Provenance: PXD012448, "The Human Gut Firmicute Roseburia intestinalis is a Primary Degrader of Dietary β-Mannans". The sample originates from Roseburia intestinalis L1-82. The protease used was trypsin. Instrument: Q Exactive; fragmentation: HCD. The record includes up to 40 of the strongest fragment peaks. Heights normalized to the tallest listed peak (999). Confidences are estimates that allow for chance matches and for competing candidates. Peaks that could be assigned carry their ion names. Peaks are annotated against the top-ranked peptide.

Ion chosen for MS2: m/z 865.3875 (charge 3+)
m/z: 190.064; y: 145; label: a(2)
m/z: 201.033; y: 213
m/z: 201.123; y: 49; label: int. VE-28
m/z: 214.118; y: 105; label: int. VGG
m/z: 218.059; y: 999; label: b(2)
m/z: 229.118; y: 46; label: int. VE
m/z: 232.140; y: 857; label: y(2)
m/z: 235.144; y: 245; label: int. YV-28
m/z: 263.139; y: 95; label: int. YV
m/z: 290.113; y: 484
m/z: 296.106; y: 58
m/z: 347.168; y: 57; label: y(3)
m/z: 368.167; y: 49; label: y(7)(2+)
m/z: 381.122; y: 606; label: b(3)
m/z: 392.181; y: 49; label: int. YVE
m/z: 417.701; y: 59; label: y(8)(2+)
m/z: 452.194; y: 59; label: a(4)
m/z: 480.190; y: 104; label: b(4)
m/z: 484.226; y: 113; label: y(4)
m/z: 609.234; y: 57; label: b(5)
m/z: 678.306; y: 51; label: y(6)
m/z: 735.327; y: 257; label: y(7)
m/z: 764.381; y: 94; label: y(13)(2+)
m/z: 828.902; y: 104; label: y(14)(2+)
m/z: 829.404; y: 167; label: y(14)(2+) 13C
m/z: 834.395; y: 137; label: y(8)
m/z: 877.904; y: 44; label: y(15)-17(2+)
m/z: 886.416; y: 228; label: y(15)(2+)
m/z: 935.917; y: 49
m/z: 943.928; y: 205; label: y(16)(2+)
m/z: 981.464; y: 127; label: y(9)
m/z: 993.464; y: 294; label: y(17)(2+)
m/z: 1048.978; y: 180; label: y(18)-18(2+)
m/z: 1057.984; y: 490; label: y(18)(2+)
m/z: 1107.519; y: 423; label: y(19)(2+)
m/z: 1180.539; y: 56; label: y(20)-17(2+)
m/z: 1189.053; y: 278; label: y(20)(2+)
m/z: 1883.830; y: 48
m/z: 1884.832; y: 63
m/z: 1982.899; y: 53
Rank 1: GC(cam)YVEVDDENRYLFVGGHHDGR (99%)
Modified residues: carbamidomethylation on C2
Chemical formula: C111H160N34O37S
Error: +0.1 ppm
Matched intensity: 88%
Bond coverage: 15 of 21
Neutral mass: 2593.141 Da